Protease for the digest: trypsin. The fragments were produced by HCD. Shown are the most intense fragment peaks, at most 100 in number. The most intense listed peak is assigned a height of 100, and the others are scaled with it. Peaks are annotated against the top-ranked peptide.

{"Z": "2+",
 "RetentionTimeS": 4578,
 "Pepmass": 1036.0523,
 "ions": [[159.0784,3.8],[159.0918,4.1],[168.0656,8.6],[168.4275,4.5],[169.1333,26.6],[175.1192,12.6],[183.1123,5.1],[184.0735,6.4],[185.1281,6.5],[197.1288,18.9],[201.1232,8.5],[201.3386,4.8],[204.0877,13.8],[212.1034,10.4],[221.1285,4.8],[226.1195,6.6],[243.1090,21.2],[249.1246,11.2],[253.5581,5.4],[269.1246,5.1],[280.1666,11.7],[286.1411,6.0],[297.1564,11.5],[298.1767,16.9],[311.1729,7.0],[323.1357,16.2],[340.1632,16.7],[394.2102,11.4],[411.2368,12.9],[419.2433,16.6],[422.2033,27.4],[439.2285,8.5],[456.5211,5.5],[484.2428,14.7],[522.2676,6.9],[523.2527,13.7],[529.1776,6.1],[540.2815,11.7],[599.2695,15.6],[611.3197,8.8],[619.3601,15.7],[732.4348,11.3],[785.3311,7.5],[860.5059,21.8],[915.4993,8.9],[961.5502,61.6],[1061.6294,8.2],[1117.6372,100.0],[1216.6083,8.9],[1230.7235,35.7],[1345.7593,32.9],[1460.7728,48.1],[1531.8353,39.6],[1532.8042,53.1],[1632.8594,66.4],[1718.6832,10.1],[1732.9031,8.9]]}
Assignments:
159.08: int(TG)
169.13: int(PV-CO)
175.12: y1
183.11: int(VT-H2O)
185.13: int(AL)
197.13: int(PV)
201.12: int(VT)
212.10: int(NP)
243.11: b3
269.12: int(GNP)
280.17: int(PVT-H2O)
286.14: int(DIG)
298.18: int(PVT)
311.17: int(NPV)
323.14: b4-NH3
340.16: b4
411.24: a5
419.24: y3
422.20: b5-NH3
439.23: b5
484.24: int(PVTAD)
522.27: b6-H2O
523.25: b6-NH3
540.28: b6
599.27: int(PVTADD)
611.32: b7
619.36: y5
732.43: y6
860.51: y8
961.55: y9
1117.64: y11
1230.72: y12
1345.76: y13
1460.77: y14
1531.84: y15
1632.86: y16
Sequence: AGNPVTADDIGVTGALTVLMR (near certain, 99%)
Theoretical neutral mass: 2070.0779 Da
Intensity explained: 78%
Precursor neutral mass: 2070.090 Da
Stretches of unproven order: A1-N3, G11-V12, G14-A15, T17-V18, L19-M20